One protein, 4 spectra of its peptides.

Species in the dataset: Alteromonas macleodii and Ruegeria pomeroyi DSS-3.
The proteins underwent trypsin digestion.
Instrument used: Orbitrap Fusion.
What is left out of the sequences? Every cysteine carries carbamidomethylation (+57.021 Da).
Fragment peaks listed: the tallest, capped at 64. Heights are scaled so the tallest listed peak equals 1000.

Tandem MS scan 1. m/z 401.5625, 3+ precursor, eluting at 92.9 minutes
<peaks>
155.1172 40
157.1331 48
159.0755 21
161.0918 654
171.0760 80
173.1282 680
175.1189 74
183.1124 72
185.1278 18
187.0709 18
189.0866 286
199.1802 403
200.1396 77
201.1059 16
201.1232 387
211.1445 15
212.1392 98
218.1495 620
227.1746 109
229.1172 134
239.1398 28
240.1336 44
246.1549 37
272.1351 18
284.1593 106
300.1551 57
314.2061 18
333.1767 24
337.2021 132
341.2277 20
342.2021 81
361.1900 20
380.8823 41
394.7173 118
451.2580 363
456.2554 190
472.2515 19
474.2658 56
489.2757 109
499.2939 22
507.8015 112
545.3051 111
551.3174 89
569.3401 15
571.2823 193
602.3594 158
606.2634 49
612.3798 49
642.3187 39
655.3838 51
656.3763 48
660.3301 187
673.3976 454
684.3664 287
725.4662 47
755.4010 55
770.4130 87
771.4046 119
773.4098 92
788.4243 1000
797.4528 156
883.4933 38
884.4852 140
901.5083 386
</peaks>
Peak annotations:
218.1495  y2 +AK
333.1767  y3 +D
489.2757  y4 +R
602.3594  y5 +I
673.3976  y6 +A
337.2021  y6++
788.4243  y7 +D
394.7173  y7++
901.5083  y8 +L
451.2580  y8++
507.8015  y9++ +L
551.3174  y10++ +S
189.0866  b2 +TS
200.1396  y2-H2O
201.1232  y2-NH3
472.2515  y4-NH3
655.3838  y6-H2O
656.3763  y6-NH3
770.4130  y7-H2O
771.4046  y7-NH3
883.4933  y8-H2O
884.4852  y8-NH3
171.0760  b2-H2O
284.1593  b3-H2O
161.0918  a2
157.1331  int. AI-CO
159.0755  int. DA-CO
185.1278  int. AI
187.0709  int. DA
199.1802  int. LL-CO
227.1746  int. LL
229.1172  int. LD
272.1351  int. RD
300.1551  int. LDA
314.2061  int. SLL
341.2277  int. AIR
342.2021  int. LLD
456.2554  int. DAIR
Plausible peptides:
  TSLLDAIRDAK (99%)

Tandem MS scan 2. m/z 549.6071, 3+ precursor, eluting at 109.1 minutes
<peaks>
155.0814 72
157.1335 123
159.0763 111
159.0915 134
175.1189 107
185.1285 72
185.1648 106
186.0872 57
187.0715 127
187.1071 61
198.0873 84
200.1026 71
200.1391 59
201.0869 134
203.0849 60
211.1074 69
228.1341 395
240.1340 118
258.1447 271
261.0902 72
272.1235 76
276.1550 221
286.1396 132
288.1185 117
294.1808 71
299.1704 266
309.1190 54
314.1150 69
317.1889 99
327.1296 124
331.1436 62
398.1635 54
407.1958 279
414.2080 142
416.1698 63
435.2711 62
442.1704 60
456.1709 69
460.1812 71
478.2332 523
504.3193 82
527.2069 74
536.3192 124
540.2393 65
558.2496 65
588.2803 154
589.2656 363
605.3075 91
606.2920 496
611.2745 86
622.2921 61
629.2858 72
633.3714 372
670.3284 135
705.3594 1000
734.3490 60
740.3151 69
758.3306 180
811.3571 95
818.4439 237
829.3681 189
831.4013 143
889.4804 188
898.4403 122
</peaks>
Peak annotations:
276.1550  y2 +EK
407.1958  y3 +M
478.2332  y4 +A
606.2920  y5 +Q
705.3594  y6 +V
818.4439  y7 +I
889.4804  y8 +A
187.0715  b2 +AD
286.1396  b3 +V
558.2496  b6 +QGS
629.2858  b7 +A
758.3306  b8 +E
829.3681  b9 +A
588.2803  y5-H2O
589.2656  y5-NH3
540.2393  b6-H2O
611.2745  b7-H2O
740.3151  b8-H2O
811.3571  b9-H2O
159.0763  a2
258.1447  a3
157.1335  int. AI-CO
185.1285  int. AI
186.0872  int. QG
200.1026  int. QA
200.1391  int. VQ-CO
201.0869  int. AE
203.0849  int. AM
228.1341  int. VQ
261.0902  int. ME
272.1235  int. AEA
288.1185  int. SAE
299.1704  int. VQA
331.1436  int. QAM
Plausible peptides:
  ADVQGSAEAIVQAMEK (99%)
Likely interfering peptide: LYHAGQLDLPTLFR (3+), giving y1 175.1189, y3 435.2711, y4 536.3192, y5 633.3714, b6 670.3284, b8 898.4403

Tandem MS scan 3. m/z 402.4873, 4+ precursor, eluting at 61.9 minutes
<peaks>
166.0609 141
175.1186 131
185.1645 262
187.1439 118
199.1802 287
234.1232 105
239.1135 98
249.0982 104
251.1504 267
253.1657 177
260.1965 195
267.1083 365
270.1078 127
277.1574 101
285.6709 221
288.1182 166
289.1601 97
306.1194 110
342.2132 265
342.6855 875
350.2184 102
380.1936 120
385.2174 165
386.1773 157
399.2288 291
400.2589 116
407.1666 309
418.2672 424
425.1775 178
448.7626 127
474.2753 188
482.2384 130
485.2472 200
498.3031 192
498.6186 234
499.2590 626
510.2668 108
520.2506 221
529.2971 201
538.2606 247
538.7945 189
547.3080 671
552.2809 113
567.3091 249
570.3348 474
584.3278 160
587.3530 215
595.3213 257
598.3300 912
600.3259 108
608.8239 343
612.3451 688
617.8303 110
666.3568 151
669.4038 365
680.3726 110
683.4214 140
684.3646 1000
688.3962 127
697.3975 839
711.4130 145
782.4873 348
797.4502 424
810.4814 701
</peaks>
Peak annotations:
260.1965  y2 +LK
418.2672  y4 +GT
547.3080  y5 +E
684.3646  y6 +H
342.6855  y6++
797.4502  y7 +I
399.2288  y7++
448.7626  y8++ +V
498.6186  y13+++
498.3031  b4
612.3451  b5 +N
711.4130  b6 +V
810.4814  b7 +V
400.2589  y4-H2O
529.2971  y5-H2O
666.3568  y6-H2O
595.3213  b5-NH3
199.1802  a2
683.4214  a6
782.4873  a7
239.1135  int. HE-CO
249.0982  int. HE-H2O
251.1504  int. IH
267.1083  int. HE
270.1078  int. EGT-H2O
288.1182  int. EGT
350.2184  int. VIH
380.1936  int. IHE
385.2174  int. LRD
386.1773  int. RDN
425.1775  int. HEGT
485.2472  int. RDNV
499.2590  int. LRDN
Plausible peptides:
  LLRDNVVIHEGTLK (99%)

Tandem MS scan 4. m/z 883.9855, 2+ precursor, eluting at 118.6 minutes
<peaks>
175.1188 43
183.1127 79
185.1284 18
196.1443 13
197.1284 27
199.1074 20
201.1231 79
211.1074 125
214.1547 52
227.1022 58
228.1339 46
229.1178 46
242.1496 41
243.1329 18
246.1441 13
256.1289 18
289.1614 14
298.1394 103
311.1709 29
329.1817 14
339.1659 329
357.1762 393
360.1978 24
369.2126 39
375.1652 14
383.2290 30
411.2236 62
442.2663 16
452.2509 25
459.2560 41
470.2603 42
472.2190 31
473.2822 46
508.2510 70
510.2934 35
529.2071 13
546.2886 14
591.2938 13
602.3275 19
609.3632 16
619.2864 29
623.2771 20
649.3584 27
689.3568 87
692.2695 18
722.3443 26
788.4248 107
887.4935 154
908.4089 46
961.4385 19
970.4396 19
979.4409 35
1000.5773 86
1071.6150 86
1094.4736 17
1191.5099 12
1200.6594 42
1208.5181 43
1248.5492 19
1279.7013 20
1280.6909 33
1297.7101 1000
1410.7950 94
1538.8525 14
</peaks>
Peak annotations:
175.1188  y1 +R
289.1614  y2 +N
360.1978  y3 +A
473.2822  y4 +L
602.3275  y5 +E
689.3568  y6 +S
788.4248  y7 +V
887.4935  y8 +V
1000.5773  y9 +I
1071.6150  y10 +A
1200.6594  y11 +E
1297.7101  y12 +P
649.3584  y12++
1410.7950  y13 +L
1538.8525  y14 +Q
229.1178  b2 +EV
357.1762  b3 +Q
470.2603  b4 +L
1279.7013  y12-H2O
1280.6909  y12-NH3
211.1074  b2-H2O
339.1659  b3-H2O
452.2509  b4-H2O
201.1231  a2
329.1817  a3
442.2663  a4
185.1284  int. AI
199.1074  int. PE-CO
214.1547  int. QL-CO
227.1022  int. PE
228.1339  int. VQ
242.1496  int. QL
243.1329  int. EL
298.1394  int. PEA
411.2236  int. LPEA
510.2934  int. PEAIV
609.3632  int. PEAIVV
Plausible peptides:
  EVQLPEAIVVSELANR (99%)
Likely interfering peptide: MGTEGAYPPYNFINDAGEVDGFER (3+), giving y4 508.2510, y5 623.2771, y6 722.3443, y8 908.4089, y9 979.4409, y10 1094.4736, y11 1208.5181

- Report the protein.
  Translation initiation factor IF-2 (infB, Q5LWL4, Ruegeria pomeroyi).

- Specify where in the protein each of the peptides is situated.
  EVQLPEAIVVSELANR (252-267), TSLLDAIRDAK (348-358), ADVQGSAEAIVQAMEK (640-655), LLRDNVVIHEGTLK (775-788).

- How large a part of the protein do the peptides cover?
  Covered: 57 of 835 residues = 7%.